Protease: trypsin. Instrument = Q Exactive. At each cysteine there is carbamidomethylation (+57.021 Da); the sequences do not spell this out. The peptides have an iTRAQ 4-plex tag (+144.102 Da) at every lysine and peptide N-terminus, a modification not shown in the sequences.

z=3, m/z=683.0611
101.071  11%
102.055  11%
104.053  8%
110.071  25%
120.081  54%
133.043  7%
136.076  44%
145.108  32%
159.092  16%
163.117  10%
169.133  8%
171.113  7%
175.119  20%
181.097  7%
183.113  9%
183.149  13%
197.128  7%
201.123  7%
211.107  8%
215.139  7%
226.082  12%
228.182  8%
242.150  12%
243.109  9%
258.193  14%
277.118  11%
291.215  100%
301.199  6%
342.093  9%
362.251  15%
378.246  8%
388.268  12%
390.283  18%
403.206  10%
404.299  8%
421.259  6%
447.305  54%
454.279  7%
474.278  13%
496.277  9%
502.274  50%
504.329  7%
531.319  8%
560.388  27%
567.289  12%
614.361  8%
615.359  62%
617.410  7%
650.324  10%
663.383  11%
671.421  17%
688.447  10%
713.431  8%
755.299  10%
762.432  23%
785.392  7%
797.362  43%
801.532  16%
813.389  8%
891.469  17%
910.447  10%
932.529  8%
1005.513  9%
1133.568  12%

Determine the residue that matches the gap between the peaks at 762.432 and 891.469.
The residue matching the gap of 129.037 is glutamate (E), residue mass 129.043.

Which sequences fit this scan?
1. NSGVLFENQLLQIGVK (99%)

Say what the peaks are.
101.071 imm. Q, 102.055 imm. E, 120.081 imm. F, 145.108 tag ion, 171.113 int. IG, 242.150 int. QL, 243.109 int. NQ, 277.118 int. FE, 291.215 y1, 390.283 y2, 403.206 b3, 447.305 y3, 474.278 a4, 502.274 b4, 560.388 y4, 615.359 b5, 671.421 y5-NH3, 688.447 y5, 762.432 b6, 801.532 y6, 891.469 b7, 1005.513 b8, 1133.568 b9

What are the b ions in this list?
b3, b4, b5, b6, b7, b8 and b9.

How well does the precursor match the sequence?
m/z calculated: 683.0645. Resulting error: -5.0 ppm.

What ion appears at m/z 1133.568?
m/z 1133.568 is due to b9, that is, the first 9 residues (NSGVLFENQ), charge 1+.

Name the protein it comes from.
AP-2 complex subunit alpha-1 (Ap2a1, P17426), residues 751 to 766.